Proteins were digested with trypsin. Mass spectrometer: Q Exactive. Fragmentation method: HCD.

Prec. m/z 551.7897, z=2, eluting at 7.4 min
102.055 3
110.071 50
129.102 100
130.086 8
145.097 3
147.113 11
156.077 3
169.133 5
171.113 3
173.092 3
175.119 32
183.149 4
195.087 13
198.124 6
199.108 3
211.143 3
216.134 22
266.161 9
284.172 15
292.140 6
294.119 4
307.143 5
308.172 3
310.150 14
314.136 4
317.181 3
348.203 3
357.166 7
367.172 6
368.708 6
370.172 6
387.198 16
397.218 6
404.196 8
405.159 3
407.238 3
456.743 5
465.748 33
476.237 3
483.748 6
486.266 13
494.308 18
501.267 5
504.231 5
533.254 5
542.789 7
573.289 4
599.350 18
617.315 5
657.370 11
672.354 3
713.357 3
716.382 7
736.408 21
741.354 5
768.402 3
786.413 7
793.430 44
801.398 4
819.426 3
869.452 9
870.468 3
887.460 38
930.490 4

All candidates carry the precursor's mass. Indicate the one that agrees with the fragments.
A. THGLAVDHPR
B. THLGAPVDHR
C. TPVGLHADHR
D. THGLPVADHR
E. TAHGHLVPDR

Option E: TAHGHLVPDR. Looking at matched b and y ions, we get 2 for A, 2 for B, 3 for C, 2 for D and 17 for E.

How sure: 0.99
Fragment ions: {"y1": 175.119, "y3": 387.198, "y4": 486.266, "y5": 599.350, "y6": 736.408, "y6++": 368.708, "y7": 793.430, "y7++": 397.218, "y8": 930.490, "y8++": 465.748, "y9++": 501.267, "b2": 173.092, "b3": 310.150, "b4": 367.172, "b5": 504.231, "b6": 617.315, "b7": 716.382, "y3-NH3": 370.172, "y8-H2O++": 456.743, "b3-H2O": 292.140, "a2": 145.097, "a5": 476.237, "precursor-H2O++": 542.789, "internal HG": 195.087, "internal GHL": 308.172, "internal GHLV": 407.238, "immonium H": 110.071}